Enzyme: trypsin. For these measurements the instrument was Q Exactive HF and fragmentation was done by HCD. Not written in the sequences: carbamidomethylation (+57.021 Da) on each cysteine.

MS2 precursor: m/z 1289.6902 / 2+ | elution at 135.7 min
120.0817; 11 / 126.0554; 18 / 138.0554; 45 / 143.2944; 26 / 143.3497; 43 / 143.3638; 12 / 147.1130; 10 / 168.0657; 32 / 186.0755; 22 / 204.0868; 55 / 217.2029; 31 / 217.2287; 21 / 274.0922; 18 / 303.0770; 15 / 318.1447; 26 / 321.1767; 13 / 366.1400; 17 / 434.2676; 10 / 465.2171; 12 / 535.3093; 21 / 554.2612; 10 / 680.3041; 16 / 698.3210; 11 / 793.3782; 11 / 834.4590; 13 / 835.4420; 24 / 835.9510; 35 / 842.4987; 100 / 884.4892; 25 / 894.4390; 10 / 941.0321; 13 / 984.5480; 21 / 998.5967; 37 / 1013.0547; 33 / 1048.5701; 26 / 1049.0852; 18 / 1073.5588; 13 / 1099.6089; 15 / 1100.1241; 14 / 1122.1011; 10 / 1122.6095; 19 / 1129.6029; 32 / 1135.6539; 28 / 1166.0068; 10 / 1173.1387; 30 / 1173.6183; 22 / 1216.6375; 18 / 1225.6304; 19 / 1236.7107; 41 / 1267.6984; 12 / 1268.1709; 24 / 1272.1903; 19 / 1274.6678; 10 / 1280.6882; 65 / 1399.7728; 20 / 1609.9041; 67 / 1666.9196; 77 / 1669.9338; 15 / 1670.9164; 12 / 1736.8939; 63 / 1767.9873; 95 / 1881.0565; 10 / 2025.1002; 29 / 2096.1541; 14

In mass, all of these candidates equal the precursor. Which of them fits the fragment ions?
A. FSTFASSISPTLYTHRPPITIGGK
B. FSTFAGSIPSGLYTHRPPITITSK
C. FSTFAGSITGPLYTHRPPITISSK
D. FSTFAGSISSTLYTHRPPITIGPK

Option C. A count of matched b and y ions gives 8 for A, 18 for B, 27 for C and 14 for D.

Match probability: 99%
Assignments: 120.0817 immonium F | 147.1130 y1 | 318.1447 b3-H2O | 321.1767 y3 | 434.2676 y4 | 465.2171 b4-H2O | 535.3093 y5 | 554.2612 b5 | 680.3041 b7-H2O | 698.3210 b7 | 793.3782 b8-H2O | 842.4987 y8 | 884.4892 y16(2+) | 894.4390 b9-H2O | 941.0321 y17(2+) | 984.5480 y18(2+) | 998.5967 y9 | 1013.0547 y19(2+) | 1048.5701 y20(2+) | 1122.1011 y21(2+) | 1122.6095 y21(2+) iso1 | 1129.6029 b21(2+) | 1135.6539 y10 | 1173.1387 b22(2+) | 1216.6375 b23(2+) | 1236.7107 y11 | 1280.6882 precursor-H2O(2+) | 1399.7728 y12 | 1609.9041 y14 | 1666.9196 y15 | 1736.8939 b16 | 1767.9873 y16 | 1881.0565 y17 | 2025.1002 y19 | 2096.1541 y20